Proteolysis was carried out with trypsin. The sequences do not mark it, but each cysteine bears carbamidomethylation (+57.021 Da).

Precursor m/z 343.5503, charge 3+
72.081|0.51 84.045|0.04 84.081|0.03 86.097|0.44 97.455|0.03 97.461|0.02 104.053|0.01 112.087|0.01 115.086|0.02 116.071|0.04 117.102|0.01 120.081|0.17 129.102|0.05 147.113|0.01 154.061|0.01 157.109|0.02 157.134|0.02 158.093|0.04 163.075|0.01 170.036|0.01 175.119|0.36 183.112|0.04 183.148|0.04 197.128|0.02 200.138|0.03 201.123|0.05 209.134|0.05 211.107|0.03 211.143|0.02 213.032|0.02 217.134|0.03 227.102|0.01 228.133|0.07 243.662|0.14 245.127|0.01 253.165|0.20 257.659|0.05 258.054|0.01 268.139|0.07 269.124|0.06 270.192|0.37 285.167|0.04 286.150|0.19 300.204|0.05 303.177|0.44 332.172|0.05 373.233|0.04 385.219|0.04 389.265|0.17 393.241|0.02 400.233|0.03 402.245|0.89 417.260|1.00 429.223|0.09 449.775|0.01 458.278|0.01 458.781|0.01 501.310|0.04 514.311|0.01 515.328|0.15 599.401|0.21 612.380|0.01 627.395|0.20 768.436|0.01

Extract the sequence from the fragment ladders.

The precursor is at m/z 343.5503, its charge is 3+, and its neutral mass is 1027.629 Da.

y series, C-terminal end first, starting from the mass of water plus a proton (19.018):
y1 175.119: +156.101 = R
y2 303.177: +128.058 = Q
y3 402.245: +99.068 = V
y4 515.328: +113.083 = L/I
y5 612.380: +97.052 = P
What is left from the last y ion to MH+: 416.26 = a gap of unknown composition

b ions read from the N-terminal end; the starting point is a proton (1.007):
b2 270.192: +269.185 = a gap that may be L/I + R (this step gives no order)
b3 417.260: +147.068 = F
b4 514.311: +97.051 = P
b5 627.395: +113.084 = L/I
Remaining mass between the last b ion and MH+ - H2O: 383.23 = a gap of unknown composition

What the steps support is (269.185 Da)FPLVQR; they leave the rest open. Leu and Ile weigh the same, so both are written L.

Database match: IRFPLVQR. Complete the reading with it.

269.185 = IR (calculated 269.185)
Its calculated mass is 1027.629 Da, and the precursor gives 1027.629.

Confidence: high, 99%
What each peak is:
- 417.260: b3
- 402.245: y3
- 72.081: imm(V)
- 303.177: y2
- 86.097: imm(L/I)
- 270.192: b2
- 175.119: y1
- 599.401: a5
- 253.165: b2-NH3
- 627.395: b5
- 286.150: y2-NH3
- 120.081: imm(F)
- 389.265: a3
- 515.328: y4
- 228.133: int. VQ
- 257.659: b4++
- 209.134: b3++
- 183.148: int. PL-CO
- 84.045: imm(Q-NH3)
- 158.093: y1-NH3
- 285.167: y2-H2O
- 385.219: y3-NH3
- 217.134: int. FP-CO
- 400.233: b3-NH3
- 200.138: int. VQ-CO
- 157.109: y1-H2O
- 211.143: int. PL
- 612.380: y5
- 112.087: imm(R-NH3)
- 458.781: y7++ isotope
- 514.311: b4
- 458.278: y7++
- 245.127: int. FP